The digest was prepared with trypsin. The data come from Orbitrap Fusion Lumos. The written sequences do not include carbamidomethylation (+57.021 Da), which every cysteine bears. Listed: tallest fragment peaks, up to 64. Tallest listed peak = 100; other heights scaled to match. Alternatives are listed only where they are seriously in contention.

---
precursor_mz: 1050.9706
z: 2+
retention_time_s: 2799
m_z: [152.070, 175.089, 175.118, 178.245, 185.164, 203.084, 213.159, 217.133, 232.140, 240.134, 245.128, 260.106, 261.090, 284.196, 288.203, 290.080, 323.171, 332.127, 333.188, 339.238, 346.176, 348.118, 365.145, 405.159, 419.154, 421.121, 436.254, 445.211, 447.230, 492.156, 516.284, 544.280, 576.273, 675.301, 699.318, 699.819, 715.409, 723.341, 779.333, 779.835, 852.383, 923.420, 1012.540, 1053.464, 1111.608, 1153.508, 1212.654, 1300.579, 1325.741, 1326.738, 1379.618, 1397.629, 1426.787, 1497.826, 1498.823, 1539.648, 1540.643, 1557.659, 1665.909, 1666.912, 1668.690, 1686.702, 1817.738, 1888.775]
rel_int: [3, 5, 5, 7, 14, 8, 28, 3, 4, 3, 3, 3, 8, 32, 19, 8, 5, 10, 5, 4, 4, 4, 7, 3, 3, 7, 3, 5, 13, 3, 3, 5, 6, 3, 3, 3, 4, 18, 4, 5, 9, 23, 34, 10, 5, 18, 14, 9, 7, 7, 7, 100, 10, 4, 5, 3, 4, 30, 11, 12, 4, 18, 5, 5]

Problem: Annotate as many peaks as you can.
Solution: 1397.629 y12; 284.196 b3; 1557.659 y13; 213.159 b2; 923.420 y8; 1686.702 y14; 1153.508 y10; 723.341 y6; 185.164 a2; 447.230 y4; 332.127 internal AME; 852.383 y7; 1300.579 y11; 261.090 internal ME; 203.084 internal AM; 290.080 internal EC; 1379.618 y12-H2O; 421.121 internal MEC; 576.273 y5; 175.089 internal AM-CO; 544.280 b5; 175.118 y1; 779.835 y13^2 iso1; 1817.738 y15; 333.188 y3; 445.211 internal LAME; 1888.775 y16; 1540.643 y13-NH3; 779.333 y13^2; 1668.690 y14-H2O; 232.140 y2; 346.176 internal PFT; 217.133 internal PF-CO; 1539.648 y13-H2O; 699.819 y12^2 iso1; 245.128 internal PF; 516.284 a5; 675.301 internal PFTEAE; 405.159 internal CPF; 699.318 y12^2; 492.156 internal AMEC

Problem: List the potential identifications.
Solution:
1) VLAMECPFTEAEFENTGR | 99%

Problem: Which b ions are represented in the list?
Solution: b2, b3 and b5.

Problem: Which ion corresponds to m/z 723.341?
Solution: The peak at m/z 723.341 belongs to y6, i.e. the last 6 residues (FENTGR), charge 1+.